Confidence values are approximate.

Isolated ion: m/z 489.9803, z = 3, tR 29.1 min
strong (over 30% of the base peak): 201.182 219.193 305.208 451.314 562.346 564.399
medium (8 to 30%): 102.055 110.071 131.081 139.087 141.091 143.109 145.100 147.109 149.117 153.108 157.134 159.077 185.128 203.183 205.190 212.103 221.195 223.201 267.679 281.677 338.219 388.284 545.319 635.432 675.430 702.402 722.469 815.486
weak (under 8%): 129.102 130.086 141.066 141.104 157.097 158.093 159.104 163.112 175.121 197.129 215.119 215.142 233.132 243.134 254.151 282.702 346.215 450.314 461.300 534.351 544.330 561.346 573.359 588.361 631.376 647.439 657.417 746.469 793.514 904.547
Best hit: K[+304.2054]ELASALK[+304.2054]
Certainty: 0.70
Alternative assignments: [+304.2054]-KELASALK[+304.2054] (prob. 0.15)
These differ only in where the modification sits.
Measured neutral mass: 1466.919 Da
Matched peaks under the best match: 451.31 = y1+, 562.35 = b2+, 564.40 = y2+, 305.21 = tag ion, 675.43 = b3+, 545.32 = b2-NH3+, 722.47 = y4+, 635.43 = y3+, 102.06 = imm. E, 338.22 = b3++, 281.68 = b2++, 815.49 = b5-H2O+, 647.44 = a3+, 282.70 = y2++, 534.35 = a2+, 544.33 = b2-H2O+, 904.55 = b6+, 657.42 = b3-H2O+, 746.47 = b4+, 793.51 = y5+

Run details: The sample is from Capra hircus. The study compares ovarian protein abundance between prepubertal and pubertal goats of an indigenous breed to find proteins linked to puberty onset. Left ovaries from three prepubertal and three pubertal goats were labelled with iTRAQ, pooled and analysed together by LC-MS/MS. Enzyme: trypsin. MS instrument: Q Exactive HF.